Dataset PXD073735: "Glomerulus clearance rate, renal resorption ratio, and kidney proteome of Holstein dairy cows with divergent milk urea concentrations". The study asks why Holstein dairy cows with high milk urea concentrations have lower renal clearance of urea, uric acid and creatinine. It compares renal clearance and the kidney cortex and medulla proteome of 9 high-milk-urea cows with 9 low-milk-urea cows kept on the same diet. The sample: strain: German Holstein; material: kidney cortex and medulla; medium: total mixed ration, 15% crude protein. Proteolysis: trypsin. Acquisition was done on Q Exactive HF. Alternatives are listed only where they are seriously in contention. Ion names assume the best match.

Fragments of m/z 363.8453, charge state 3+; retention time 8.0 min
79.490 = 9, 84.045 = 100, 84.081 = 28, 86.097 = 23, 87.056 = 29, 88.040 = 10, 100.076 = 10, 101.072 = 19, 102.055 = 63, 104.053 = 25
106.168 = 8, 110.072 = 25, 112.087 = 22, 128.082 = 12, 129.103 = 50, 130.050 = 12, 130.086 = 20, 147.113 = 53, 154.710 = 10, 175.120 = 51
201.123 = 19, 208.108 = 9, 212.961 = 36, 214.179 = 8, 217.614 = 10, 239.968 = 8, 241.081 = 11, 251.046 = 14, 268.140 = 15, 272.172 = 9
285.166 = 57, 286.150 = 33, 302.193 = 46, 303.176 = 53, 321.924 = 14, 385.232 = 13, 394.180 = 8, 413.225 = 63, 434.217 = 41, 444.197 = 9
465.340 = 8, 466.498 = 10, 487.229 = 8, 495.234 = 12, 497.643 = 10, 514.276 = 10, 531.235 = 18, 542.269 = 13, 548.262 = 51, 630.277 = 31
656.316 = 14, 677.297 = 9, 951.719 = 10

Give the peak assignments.
* 175.120 = y1
* 303.176 = y2
* 434.217 = y3
* 217.614 = y3 2+
* 548.262 = y4
* 677.297 = y5
* 285.166 = b2
* 413.225 = b3
* 542.269 = b4
* 656.316 = b5
* 394.180 = b6 2+
* 286.150 = y2-NH3
* 531.235 = y4-NH3
* 268.140 = b2-NH3
* 385.232 = a3
* 514.276 = a4
* 84.045 = imm(E-H2O)
* 87.056 = imm(N)
* 101.072 = imm(Q)
* 102.055 = imm(E)
* 104.053 = imm(M)
* 112.087 = imm(R-NH3)

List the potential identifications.
  RQQENMQR | confident

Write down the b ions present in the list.
b2, b3, b4, b5 and b6.

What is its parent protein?
Eukaryotic translation initiation factor 3 subunit H (EIF3H, Q56JZ5), residues 281 to 288.

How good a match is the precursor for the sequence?
Theory gives m/z 363.8455; the error is then -0.4 ppm.

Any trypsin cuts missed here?
Cleavage was missed after R1, for a total of 1.